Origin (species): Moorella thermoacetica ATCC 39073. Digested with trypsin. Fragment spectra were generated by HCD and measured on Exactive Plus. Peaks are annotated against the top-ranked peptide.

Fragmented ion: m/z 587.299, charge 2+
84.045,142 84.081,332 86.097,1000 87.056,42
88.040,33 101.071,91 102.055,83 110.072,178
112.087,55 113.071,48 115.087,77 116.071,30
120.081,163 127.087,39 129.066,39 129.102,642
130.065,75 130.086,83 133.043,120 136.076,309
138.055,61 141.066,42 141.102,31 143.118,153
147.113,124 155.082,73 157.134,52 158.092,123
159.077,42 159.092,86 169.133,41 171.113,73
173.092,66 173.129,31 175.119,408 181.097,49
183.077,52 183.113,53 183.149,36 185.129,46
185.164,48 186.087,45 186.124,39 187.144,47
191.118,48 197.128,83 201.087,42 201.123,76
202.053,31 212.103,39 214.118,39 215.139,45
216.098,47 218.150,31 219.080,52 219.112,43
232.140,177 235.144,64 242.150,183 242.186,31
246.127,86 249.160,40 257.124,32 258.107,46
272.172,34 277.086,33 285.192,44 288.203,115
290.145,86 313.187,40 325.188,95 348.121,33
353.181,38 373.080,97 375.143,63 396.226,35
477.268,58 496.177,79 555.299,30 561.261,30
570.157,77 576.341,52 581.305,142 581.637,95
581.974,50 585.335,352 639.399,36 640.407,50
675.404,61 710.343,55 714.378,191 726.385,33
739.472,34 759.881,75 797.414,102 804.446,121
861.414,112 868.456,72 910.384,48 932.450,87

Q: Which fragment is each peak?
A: 84.05 Imm-E-H2O, 86.10 Imm-L/I, 101.07 a2, 102.06 Imm-E, 112.09 Imm-R-NH3, 129.07 b2, 158.09 y1-NH3, 175.12 y1, 242.15 b3, 285.19 a4, 288.20 y2, 313.19 b4, 348.12 int AM(ox)E, 396.23 b5-CH4SO, 555.30 prec-CH4SO++, 585.34 y5, 714.38 y6, 797.41 y7-CH4SO, 861.41 y7, 868.46 y8-CH4SO, 932.45 y8

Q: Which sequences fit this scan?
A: AGLAM(ox)EPAELR [very high, 99%]

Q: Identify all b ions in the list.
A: b2, b3 and b4.

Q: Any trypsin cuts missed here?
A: No missed sites.

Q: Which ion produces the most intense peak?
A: m/z 86.097 is labelled Imm-L/I, which refers to the immonium ion of leucine or isoleucine.